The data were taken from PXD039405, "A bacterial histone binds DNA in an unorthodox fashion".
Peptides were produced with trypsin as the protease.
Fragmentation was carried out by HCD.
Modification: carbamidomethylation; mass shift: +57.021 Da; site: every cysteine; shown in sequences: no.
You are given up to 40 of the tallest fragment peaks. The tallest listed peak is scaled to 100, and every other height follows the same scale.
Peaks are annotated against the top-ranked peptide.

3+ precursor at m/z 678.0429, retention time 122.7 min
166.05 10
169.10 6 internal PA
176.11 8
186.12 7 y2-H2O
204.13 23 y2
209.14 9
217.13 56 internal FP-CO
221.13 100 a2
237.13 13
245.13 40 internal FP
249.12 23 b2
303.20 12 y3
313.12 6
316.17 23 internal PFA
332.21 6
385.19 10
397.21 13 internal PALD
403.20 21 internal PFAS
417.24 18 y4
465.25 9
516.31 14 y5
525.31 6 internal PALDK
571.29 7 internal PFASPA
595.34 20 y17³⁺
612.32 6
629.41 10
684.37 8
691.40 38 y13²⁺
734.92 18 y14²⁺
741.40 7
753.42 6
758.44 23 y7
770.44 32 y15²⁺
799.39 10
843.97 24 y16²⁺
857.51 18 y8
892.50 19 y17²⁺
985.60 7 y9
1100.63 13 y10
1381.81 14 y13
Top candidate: TFPFASPALDKVEIVNVGK - fair; TFPFASPALDKVELVNVGK - speculative
Leucine and isoleucine cannot be told apart here.
Precursor neutral mass: 2031.107 Da